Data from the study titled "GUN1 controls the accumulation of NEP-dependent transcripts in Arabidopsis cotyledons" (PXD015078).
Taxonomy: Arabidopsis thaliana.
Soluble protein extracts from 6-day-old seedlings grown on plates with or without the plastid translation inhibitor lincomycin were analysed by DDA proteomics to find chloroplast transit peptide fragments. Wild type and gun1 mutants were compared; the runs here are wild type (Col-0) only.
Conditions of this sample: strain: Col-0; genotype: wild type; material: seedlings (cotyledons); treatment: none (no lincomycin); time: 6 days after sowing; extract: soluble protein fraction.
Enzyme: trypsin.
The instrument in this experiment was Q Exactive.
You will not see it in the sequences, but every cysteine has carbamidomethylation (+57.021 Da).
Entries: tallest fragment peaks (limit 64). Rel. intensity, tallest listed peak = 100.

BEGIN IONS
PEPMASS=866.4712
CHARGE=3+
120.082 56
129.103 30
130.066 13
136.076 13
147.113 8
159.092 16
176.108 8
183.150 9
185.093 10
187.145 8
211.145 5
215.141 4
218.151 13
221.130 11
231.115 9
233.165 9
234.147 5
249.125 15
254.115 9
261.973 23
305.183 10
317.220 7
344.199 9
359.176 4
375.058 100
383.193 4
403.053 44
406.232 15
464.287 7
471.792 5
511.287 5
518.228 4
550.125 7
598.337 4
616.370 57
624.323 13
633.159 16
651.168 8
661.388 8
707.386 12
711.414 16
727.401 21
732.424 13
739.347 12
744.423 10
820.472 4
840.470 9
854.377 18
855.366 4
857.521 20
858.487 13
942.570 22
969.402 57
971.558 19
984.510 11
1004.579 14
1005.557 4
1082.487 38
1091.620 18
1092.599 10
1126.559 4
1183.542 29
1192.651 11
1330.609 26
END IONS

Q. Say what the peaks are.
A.
m/z 147.11: y1 +K
m/z 234.15: y2 +S
m/z 305.18: y3 +A
m/z 406.23: y4 +T
m/z 616.37: y6 +PI
m/z 744.42: y7 +Q
m/z 857.52: y8 +I
m/z 1004.58: y9 +F
m/z 1091.62: y10 +S
m/z 1192.65: y11 +T
m/z 858.49: b8
m/z 971.56: b9 +I
m/z 129.10: y1-H2O
m/z 727.40: y7-NH3
m/z 840.47: b8-H2O
m/z 233.17: a2
m/z 383.19: internal-PDGI
m/z 120.08: imm F
m/z 136.08: imm Y

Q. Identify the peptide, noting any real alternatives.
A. {"FLKPDGISIPSSYTSFIQPITASK": "99%"}

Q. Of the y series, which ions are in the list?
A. y1, y2, y3, y4, y6, y7, y8, y9, y10 and y11.

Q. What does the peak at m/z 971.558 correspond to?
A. m/z 971.558 is assigned as b9, that is, the first 9 residues (FLKPDGISI), charge 1+.